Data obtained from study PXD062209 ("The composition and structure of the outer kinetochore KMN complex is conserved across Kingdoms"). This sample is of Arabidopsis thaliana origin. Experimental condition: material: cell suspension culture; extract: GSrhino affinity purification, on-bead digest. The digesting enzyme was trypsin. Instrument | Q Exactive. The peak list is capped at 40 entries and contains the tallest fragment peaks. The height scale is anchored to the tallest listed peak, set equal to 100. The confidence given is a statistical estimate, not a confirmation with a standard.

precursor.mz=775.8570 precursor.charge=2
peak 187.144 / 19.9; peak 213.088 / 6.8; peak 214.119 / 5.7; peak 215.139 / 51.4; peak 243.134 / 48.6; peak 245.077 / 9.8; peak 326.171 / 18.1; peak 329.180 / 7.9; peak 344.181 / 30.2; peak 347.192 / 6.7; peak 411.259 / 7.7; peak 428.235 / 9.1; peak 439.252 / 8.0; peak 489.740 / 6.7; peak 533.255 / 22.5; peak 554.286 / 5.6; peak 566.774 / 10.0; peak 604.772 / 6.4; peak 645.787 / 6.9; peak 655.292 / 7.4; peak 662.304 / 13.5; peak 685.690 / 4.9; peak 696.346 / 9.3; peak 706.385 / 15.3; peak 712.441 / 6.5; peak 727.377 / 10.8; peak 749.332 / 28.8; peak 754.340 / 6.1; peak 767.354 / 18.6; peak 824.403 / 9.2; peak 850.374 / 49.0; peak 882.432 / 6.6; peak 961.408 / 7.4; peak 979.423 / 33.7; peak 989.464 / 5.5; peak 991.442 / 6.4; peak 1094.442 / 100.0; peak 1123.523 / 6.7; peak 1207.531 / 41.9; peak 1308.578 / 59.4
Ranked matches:
* LETLDETSEGEEAK, very strong
Modified residues: none
Calculated monoisotopic mass: 1549.6995 Da
Explained intensity: 75%
Backbone bonds with an ion: 9 of 13
Neutral mass: 1549.699 Da
Fragment annotation:
215.139: a2
243.134: b2
245.077: int. DE
326.171: b3-H2O
329.180: y3-H2O
344.181: b3
347.192: y3
439.252: b4-H2O
533.255: y5
554.286: b5-H2O
645.787: y12-H2O^2
662.304: y6
749.332: y7
850.374: y8
961.408: y9-H2O
979.423: y9
1094.442: y10
1207.531: y11
1308.578: y12